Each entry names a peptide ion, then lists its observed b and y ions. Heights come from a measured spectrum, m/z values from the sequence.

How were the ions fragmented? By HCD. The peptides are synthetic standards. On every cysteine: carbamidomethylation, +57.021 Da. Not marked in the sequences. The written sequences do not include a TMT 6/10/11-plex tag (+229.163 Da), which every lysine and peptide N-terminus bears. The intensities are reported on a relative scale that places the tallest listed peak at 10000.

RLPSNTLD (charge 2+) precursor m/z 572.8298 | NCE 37
mz=247.1288, RelativeIntensity=1700, ion=y2
mz=342.2237, RelativeIntensity=800, ion=b4++
mz=386.2713, RelativeIntensity=3401, ion=b1
mz=399.2452, RelativeIntensity=5298, ion=b5++
mz=449.7690, RelativeIntensity=10000, ion=b6++
mz=499.3554, RelativeIntensity=1300, ion=b2
mz=506.3111, RelativeIntensity=3899, ion=b7++
mz=646.3043, RelativeIntensity=700, ion=y6
mz=683.4402, RelativeIntensity=1200, ion=b4
mz=797.4831, RelativeIntensity=4299, ion=b5
mz=898.5308, RelativeIntensity=4199, ion=b6

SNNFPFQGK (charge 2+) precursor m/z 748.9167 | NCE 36
mz=317.2022, RelativeIntensity=1600, ion=b1
mz=376.2757, RelativeIntensity=1600, ion=y1
mz=403.2421, RelativeIntensity=600, ion=y5++
mz=431.2452, RelativeIntensity=1300, ion=b2
mz=433.2972, RelativeIntensity=3501, ion=y2
mz=545.2881, RelativeIntensity=4900, ion=b3
mz=561.3558, RelativeIntensity=1801, ion=y3
mz=692.3565, RelativeIntensity=5698, ion=b4
mz=708.4242, RelativeIntensity=1200, ion=y4
mz=789.4092, RelativeIntensity=400, ion=b5
mz=805.4769, RelativeIntensity=10000, ion=y5
mz=936.4777, RelativeIntensity=1000, ion=b6
mz=952.5453, RelativeIntensity=1500, ion=y6
mz=1064.5363, RelativeIntensity=1100, ion=b7
mz=1066.5883, RelativeIntensity=800, ion=y7
mz=1121.5577, RelativeIntensity=500, ion=b8
mz=1180.6312, RelativeIntensity=600, ion=y8

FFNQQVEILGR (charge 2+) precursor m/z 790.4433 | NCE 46
mz=175.1190, RelativeIntensity=7402, ion=y1
mz=232.1404, RelativeIntensity=2600, ion=y2
mz=345.2245, RelativeIntensity=2100, ion=y3
mz=377.2386, RelativeIntensity=10000, ion=b1
mz=458.3085, RelativeIntensity=3501, ion=y4
mz=524.3070, RelativeIntensity=6001, ion=b2
mz=587.3511, RelativeIntensity=1000, ion=y5
mz=638.3500, RelativeIntensity=5498, ion=b3
mz=686.4196, RelativeIntensity=900, ion=y6
mz=766.4086, RelativeIntensity=4199, ion=b4
mz=814.4781, RelativeIntensity=500, ion=y7
mz=894.4671, RelativeIntensity=3601, ion=b5
mz=942.5367, RelativeIntensity=300, ion=y8
mz=993.5355, RelativeIntensity=700, ion=b6
mz=1056.5796, RelativeIntensity=400, ion=y9
mz=1122.5781, RelativeIntensity=600, ion=b7
mz=1203.6481, RelativeIntensity=400, ion=y10

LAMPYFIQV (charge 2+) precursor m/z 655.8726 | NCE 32
mz=118.0863, RelativeIntensity=200, ion=y1
mz=246.1448, RelativeIntensity=2500, ion=y2
mz=343.2543, RelativeIntensity=1200, ion=b1
mz=359.2289, RelativeIntensity=500, ion=y3
mz=414.2914, RelativeIntensity=1700, ion=b2
mz=545.3318, RelativeIntensity=7598, ion=b3
mz=642.3846, RelativeIntensity=400, ion=b4
mz=805.4479, RelativeIntensity=10000, ion=b5
mz=952.5164, RelativeIntensity=10000, ion=b6
mz=1065.6005, RelativeIntensity=2600, ion=b7

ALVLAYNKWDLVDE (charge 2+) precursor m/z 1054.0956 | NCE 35
mz=263.0874, RelativeIntensity=400, ion=y2
mz=301.2073, RelativeIntensity=7598, ion=b1
mz=414.2914, RelativeIntensity=10000, ion=b2
mz=513.3598, RelativeIntensity=8701, ion=b3
mz=626.4438, RelativeIntensity=4800, ion=b4
mz=666.4262, RelativeIntensity=2100, ion=b8++
mz=697.4810, RelativeIntensity=3401, ion=b5
mz=759.4659, RelativeIntensity=900, ion=b9++
mz=816.9793, RelativeIntensity=9902, ion=b10++
mz=860.5443, RelativeIntensity=1000, ion=b6
mz=873.5214, RelativeIntensity=2400, ion=b11++
mz=923.0555, RelativeIntensity=1200, ion=b12++
mz=974.5872, RelativeIntensity=500, ion=b7
mz=980.5690, RelativeIntensity=1801, ion=b13++
mz=1133.6040, RelativeIntensity=500, ion=y7
mz=1247.6470, RelativeIntensity=400, ion=y8
mz=1410.7102, RelativeIntensity=400, ion=y9
mz=1481.7474, RelativeIntensity=300, ion=y10
mz=1594.8314, RelativeIntensity=200, ion=y11

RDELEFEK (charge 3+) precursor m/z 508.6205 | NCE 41
mz=193.6393, RelativeIntensity=1600, ion=b1++
mz=251.1528, RelativeIntensity=8701, ion=b2++
mz=315.6741, RelativeIntensity=9502, ion=b3++
mz=326.6970, RelativeIntensity=200, ion=y3++
mz=372.2161, RelativeIntensity=1700, ion=b4++
mz=376.2757, RelativeIntensity=10000, ion=y1
mz=386.2713, RelativeIntensity=1100, ion=b1
mz=436.7374, RelativeIntensity=5400, ion=b5++
mz=501.2982, RelativeIntensity=1899, ion=b2
mz=505.3183, RelativeIntensity=9199, ion=y2
mz=510.2716, RelativeIntensity=1300, ion=b6++
mz=574.7929, RelativeIntensity=1200, ion=b7++
mz=630.3409, RelativeIntensity=2100, ion=b3
mz=652.3867, RelativeIntensity=6899, ion=y3
mz=743.4249, RelativeIntensity=1000, ion=b4
mz=781.4293, RelativeIntensity=2200, ion=y4
mz=872.4675, RelativeIntensity=3000, ion=b5
mz=894.5134, RelativeIntensity=900, ion=y5
mz=1019.5359, RelativeIntensity=500, ion=b6
mz=1023.5560, RelativeIntensity=400, ion=y6
mz=1138.5829, RelativeIntensity=400, ion=y7
mz=1148.5785, RelativeIntensity=600, ion=b7

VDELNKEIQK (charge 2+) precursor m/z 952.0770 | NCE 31
mz=329.2386, RelativeIntensity=2400, ion=b1
mz=376.2757, RelativeIntensity=2900, ion=y1
mz=444.2656, RelativeIntensity=4099, ion=b2
mz=504.3343, RelativeIntensity=2600, ion=y2
mz=573.3082, RelativeIntensity=1400, ion=b3
mz=617.4184, RelativeIntensity=2900, ion=y3
mz=643.8715, RelativeIntensity=600, ion=b7++
mz=665.9266, RelativeIntensity=800, ion=y7++
mz=686.3922, RelativeIntensity=600, ion=b4
mz=700.4135, RelativeIntensity=2100, ion=b8++
mz=730.4479, RelativeIntensity=10000, ion=y8++
mz=746.4610, RelativeIntensity=1000, ion=y4
mz=764.4427, RelativeIntensity=3301, ion=b9++
mz=787.9614, RelativeIntensity=2900, ion=y9++
mz=1157.6930, RelativeIntensity=600, ion=b6
mz=1217.7618, RelativeIntensity=900, ion=y6
mz=1286.7356, RelativeIntensity=2500, ion=b7
mz=1330.8458, RelativeIntensity=900, ion=y7
mz=1399.8197, RelativeIntensity=2500, ion=b8
mz=1459.8884, RelativeIntensity=2700, ion=y8
mz=1527.8783, RelativeIntensity=2000, ion=b9
mz=1574.9154, RelativeIntensity=2100, ion=y9

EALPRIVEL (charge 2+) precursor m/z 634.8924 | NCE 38
mz=132.1019, RelativeIntensity=600, ion=y1
mz=261.1445, RelativeIntensity=600, ion=y2
mz=359.2128, RelativeIntensity=4099, ion=b1
mz=360.2129, RelativeIntensity=700, ion=y3
mz=398.7476, RelativeIntensity=6899, ion=b5++
mz=430.2499, RelativeIntensity=3601, ion=b2
mz=455.2896, RelativeIntensity=1300, ion=b6++
mz=455.7896, RelativeIntensity=400, ion=y8++
mz=504.8238, RelativeIntensity=2600, ion=b7++
mz=543.3340, RelativeIntensity=10000, ion=b3
mz=569.3451, RelativeIntensity=6099, ion=b8++
mz=629.3981, RelativeIntensity=100, ion=y5
mz=640.3867, RelativeIntensity=200, ion=b4
mz=726.4509, RelativeIntensity=1899, ion=y6
mz=839.5349, RelativeIntensity=800, ion=y7
mz=910.5720, RelativeIntensity=2700, ion=y8

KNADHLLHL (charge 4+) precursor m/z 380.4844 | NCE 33
mz=132.1019, RelativeIntensity=800, ion=y1
mz=269.1608, RelativeIntensity=1600, ion=y2
mz=294.2177, RelativeIntensity=200, ion=b1++
mz=316.6976, RelativeIntensity=300, ion=y5++
mz=342.2029, RelativeIntensity=1200, ion=b5+++
mz=351.2392, RelativeIntensity=900, ion=b2++
mz=379.8976, RelativeIntensity=300, ion=b6+++
mz=382.2449, RelativeIntensity=500, ion=y3
mz=386.7577, RelativeIntensity=600, ion=b3++
mz=444.2712, RelativeIntensity=10000, ion=b4++
mz=495.3289, RelativeIntensity=300, ion=y4
mz=512.8007, RelativeIntensity=6201, ion=b5++
mz=569.3427, RelativeIntensity=1899, ion=b6++
mz=625.8847, RelativeIntensity=600, ion=b7++
mz=887.5351, RelativeIntensity=200, ion=b4

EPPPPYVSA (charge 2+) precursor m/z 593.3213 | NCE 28
mz=177.0870, RelativeIntensity=5435, ion=y2
mz=276.1554, RelativeIntensity=1740, ion=y3
mz=359.2128, RelativeIntensity=1957, ion=b1
mz=456.2656, RelativeIntensity=6959, ion=b2
mz=633.3243, RelativeIntensity=435, ion=y6
mz=650.3711, RelativeIntensity=435, ion=b4
mz=910.4872, RelativeIntensity=10000, ion=b6
mz=1009.5556, RelativeIntensity=1740, ion=b7

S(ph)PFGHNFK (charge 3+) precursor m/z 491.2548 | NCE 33
mz=376.2757, RelativeIntensity=10000, ion=y1
mz=387.7266, RelativeIntensity=2500, ion=y4++
mz=397.1686, RelativeIntensity=4500, ion=b1
mz=416.2374, RelativeIntensity=1200, ion=y5++
mz=418.1887, RelativeIntensity=2200, ion=b5++
mz=475.2102, RelativeIntensity=2200, ion=b6++
mz=489.7716, RelativeIntensity=500, ion=y6++
mz=523.3442, RelativeIntensity=7700, ion=y2
mz=538.2980, RelativeIntensity=1801, ion=y7++
mz=637.3871, RelativeIntensity=8799, ion=y3
mz=641.2897, RelativeIntensity=1700, ion=b3
mz=698.3112, RelativeIntensity=3899, ion=b4

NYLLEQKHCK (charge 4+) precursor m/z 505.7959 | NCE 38
mz=268.6568, RelativeIntensity=200, ion=y2++
mz=337.1863, RelativeIntensity=1300, ion=y3++
mz=344.2131, RelativeIntensity=1600, ion=b1
mz=376.2757, RelativeIntensity=3899, ion=y1
mz=386.8988, RelativeIntensity=300, ion=y5+++
mz=467.6077, RelativeIntensity=200, ion=y7+++
mz=495.6257, RelativeIntensity=300, ion=b8+++
mz=505.3023, RelativeIntensity=10000, ion=y8+++
mz=507.2765, RelativeIntensity=4900, ion=b2
mz=515.8152, RelativeIntensity=1700, ion=y4++
mz=536.3064, RelativeIntensity=3101, ion=y2
mz=548.9692, RelativeIntensity=300, ion=b9+++
mz=579.8445, RelativeIntensity=1400, ion=y5++
mz=620.3605, RelativeIntensity=3101, ion=b3
mz=644.3658, RelativeIntensity=2000, ion=y6++
mz=673.3653, RelativeIntensity=1300, ion=y3
mz=674.4055, RelativeIntensity=1600, ion=b7++
mz=700.9078, RelativeIntensity=1200, ion=y7++
mz=733.4446, RelativeIntensity=1000, ion=b4
mz=742.9349, RelativeIntensity=200, ion=b8++
mz=862.4872, RelativeIntensity=700, ion=b5

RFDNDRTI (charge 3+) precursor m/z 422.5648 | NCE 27
mz=132.1019, RelativeIntensity=700, ion=y1
mz=193.6393, RelativeIntensity=700, ion=b1++
mz=233.1496, RelativeIntensity=600, ion=y2
mz=324.6870, RelativeIntensity=10000, ion=b3++
mz=381.7084, RelativeIntensity=500, ion=b4++
mz=389.2507, RelativeIntensity=1801, ion=y3
mz=439.2219, RelativeIntensity=3000, ion=b5++
mz=504.2776, RelativeIntensity=900, ion=y4
mz=618.3206, RelativeIntensity=4700, ion=y5
mz=733.3475, RelativeIntensity=300, ion=y6